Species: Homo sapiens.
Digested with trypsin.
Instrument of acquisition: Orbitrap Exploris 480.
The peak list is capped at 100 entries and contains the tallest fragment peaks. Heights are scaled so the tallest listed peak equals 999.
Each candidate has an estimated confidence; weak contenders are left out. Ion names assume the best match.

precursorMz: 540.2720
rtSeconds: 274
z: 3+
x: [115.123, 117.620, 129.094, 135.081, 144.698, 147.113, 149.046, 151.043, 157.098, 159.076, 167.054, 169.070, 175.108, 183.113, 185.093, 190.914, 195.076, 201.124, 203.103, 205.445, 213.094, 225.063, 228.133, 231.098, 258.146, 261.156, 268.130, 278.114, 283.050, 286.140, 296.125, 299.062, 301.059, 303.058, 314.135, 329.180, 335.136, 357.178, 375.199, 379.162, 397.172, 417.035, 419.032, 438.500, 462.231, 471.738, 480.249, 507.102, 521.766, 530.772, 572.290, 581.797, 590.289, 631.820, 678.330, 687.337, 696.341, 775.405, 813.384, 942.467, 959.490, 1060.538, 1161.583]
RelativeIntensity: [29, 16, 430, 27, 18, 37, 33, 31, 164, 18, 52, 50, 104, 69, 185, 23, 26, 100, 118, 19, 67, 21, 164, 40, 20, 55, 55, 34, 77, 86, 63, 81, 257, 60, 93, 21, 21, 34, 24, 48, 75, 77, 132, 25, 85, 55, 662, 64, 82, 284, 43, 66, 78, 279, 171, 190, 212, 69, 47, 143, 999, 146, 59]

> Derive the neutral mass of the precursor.
The neutral mass is 1617.794 Da, from (m/z − 1.00728) × 3.

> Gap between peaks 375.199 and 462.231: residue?
Difference 87.032, in line with serine (S) (residue mass 87.032).

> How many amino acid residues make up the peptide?
Residue count: 15.

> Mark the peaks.
147.113 y1, 261.156 y2, 375.199 y3, 462.231 y4, 590.289 y5, 775.405 y6, 959.490 y8, 480.249 y8(2+), 1060.538 y9, 530.772 y9(2+), 1161.583 y10, 631.820 y11(2+), 696.341 y12(2+), 228.133 b3, 357.178 b4, 942.467 y8-NH3, 471.738 y8-NH3(2+), 521.766 y9-H2O(2+), 572.290 y10-H2O(2+), 687.337 y12-H2O(2+), 329.180 a4, 157.098 internal GV, 175.108 internal TT-CO, 185.093 internal PS, 203.103 internal TT, 231.098 internal ET, 268.130 internal GVE-H2O, 286.140 internal GVE

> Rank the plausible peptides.
AGVETTTPSK(cam)QSNNK
Match confidence: 90%
Other candidates: none in contention